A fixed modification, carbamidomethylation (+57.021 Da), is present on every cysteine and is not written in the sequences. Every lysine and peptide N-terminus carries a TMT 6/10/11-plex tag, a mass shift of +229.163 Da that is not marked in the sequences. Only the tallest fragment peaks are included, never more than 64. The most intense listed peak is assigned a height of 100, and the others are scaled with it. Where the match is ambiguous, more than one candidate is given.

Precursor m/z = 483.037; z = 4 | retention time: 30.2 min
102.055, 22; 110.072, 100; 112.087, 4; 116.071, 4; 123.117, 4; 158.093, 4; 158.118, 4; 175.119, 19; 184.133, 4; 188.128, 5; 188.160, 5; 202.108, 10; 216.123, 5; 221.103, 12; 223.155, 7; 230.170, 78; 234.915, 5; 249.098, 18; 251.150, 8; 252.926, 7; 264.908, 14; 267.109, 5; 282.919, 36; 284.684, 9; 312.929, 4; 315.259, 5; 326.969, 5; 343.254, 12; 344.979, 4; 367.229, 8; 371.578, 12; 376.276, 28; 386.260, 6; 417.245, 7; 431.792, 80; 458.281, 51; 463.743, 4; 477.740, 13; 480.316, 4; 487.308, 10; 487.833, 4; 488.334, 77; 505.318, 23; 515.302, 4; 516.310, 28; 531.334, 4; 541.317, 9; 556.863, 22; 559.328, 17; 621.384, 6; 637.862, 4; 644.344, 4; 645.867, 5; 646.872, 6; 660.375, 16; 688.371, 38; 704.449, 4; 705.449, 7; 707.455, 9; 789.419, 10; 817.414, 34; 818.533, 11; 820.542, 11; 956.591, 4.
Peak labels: imm E 102.055; imm H 110.072; HL-CO internal 223.155; cleaved tag 230.170; EH-H2O internal 249.098; HL internal 251.150; EH internal 267.109; a1 315.259; b1 343.254; y5^3 371.578; y1 376.276; y3^2 431.792; b2 458.281; b6^2 477.740; y2-H2O 487.308; y4^2 488.334; y2 505.318; a3 531.334; b3-H2O 541.317; y5^2 556.863; b3 559.328; y6^2 621.384; a4 660.375; b4 688.371; a5 789.419; b5 817.414
Sequences that fit:
* LDTEEHLKEK (0.99)
PTMs: only the fixed ones
Formula: C77[13C]12H148N17[15N]3O26
Calculated monoisotopic mass: 1928.1187 Da
Bond coverage: 9 of 9
Protein: Polyribonucleotide nucleotidyltransferase 1, mitochondrial (Pnpt1, Q8K1R3)
Position in protein: 318-327
Species: Mus musculus
Observed mass: 1928.119 Da
Order not fixed by the main ion series: none

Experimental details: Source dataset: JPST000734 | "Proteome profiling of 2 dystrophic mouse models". The specimen is from Mus musculus. Recorded for this sample: strain: C57BL/6 background; material: tibialis anterior muscle; health: mixed: healthy and Duchenne muscular dystrophy models; multiplexed genotypes: wild type, mdx, mdx52 (3 mice each); fraction: IEF fraction 72. The enzyme used for digestion was trypsin. Instrument: Q Exactive (fragmentation by HCD).